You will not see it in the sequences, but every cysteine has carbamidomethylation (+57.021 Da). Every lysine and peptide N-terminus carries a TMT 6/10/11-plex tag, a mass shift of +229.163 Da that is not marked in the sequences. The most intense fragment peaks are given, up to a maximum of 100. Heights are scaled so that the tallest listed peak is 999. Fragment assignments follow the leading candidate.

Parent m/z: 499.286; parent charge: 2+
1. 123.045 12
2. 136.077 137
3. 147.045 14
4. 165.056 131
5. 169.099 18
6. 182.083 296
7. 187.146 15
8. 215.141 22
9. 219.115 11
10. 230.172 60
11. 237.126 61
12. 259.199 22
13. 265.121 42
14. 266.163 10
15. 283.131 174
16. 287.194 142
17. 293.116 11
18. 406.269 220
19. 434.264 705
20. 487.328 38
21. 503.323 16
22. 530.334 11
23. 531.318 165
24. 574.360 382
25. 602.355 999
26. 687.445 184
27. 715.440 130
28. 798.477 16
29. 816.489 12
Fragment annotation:
182.08	y_1+ +Y
283.13	y_2+ +T
287.19	b_1+ +G
434.26	b_2+ +F
531.32	b_3+ +P
602.36	b_4+ +A
715.44	b_5+ +I
816.49	b_6+ +T
265.12	y_2-H2O+
798.48	b_6-H2O+
259.20	a_1+
406.27	a_2+
503.32	a_3+
574.36	a_4+
687.45	a_5+
169.10	int. PA
187.15	int. IT-CO
215.14	int. IT
136.08	immonium Y
230.17	cleaved tag
Interpretation: GFPAITY, high, 99%
Modifications: only the fixed ones | Theoretical neutral mass: 996.5483 Da | Share of listed intensity explained: 93% | Protein match: Extracellular solute-binding protein family 5 (Dhaf_3016, B8FZX8) | Protein positions: 388-394 | Protein's organism: Desulfitobacterium hafniense | Precursor neutral mass: 996.557 Da

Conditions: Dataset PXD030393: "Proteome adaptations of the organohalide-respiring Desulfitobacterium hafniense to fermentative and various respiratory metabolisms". The sample was prepared from Desulfitobacterium hafniense DCB-2. Enzyme used for proteolysis: trypsin. Recorded with HCD fragmentation (instrument: Orbitrap Fusion Lumos).